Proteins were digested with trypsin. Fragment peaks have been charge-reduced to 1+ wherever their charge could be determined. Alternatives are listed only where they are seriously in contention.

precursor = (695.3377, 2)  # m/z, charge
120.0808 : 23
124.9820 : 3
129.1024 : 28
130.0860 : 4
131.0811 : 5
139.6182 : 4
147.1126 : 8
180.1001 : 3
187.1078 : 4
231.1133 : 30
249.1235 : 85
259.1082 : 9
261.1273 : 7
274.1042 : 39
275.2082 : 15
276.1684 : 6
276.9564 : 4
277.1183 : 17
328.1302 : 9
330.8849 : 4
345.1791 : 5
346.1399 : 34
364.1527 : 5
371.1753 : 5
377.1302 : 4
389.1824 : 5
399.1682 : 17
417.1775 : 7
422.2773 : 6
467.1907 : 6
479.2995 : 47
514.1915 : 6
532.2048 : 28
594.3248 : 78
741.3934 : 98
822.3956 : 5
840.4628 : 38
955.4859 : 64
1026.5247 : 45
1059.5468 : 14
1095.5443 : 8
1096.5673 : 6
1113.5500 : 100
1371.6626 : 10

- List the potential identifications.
  EFSADVFN(+0.98)GFKK
Confidence: 99%

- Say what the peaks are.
  120.0808 imm F, 129.1024 y1-H2O, 130.0860 y1-NH3, 147.1126 y1, 249.1235 a2, 259.1082 b2-H2O, 274.1042 internal SAD, 275.2082 y2, 276.1684 internal FK, 277.1183 b2, 346.1399 b3-H2O, 364.1527 b3, 417.1775 b4-H2O, 422.2773 y3, 467.1907 internal FN(+0.98)GF, 479.2995 y4, 532.2048 b5-H2O, 594.3248 y5, 741.3934 y6, 840.4628 y7, 955.4859 y8, 1026.5247 y9, 1095.5443 y10-H2O, 1113.5500 y10

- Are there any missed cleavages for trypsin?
  The chain stayed uncut after K11, which makes 1.

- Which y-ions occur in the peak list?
  y1, y2, y3, y4, y5, y6, y7, y8, y9 and y10.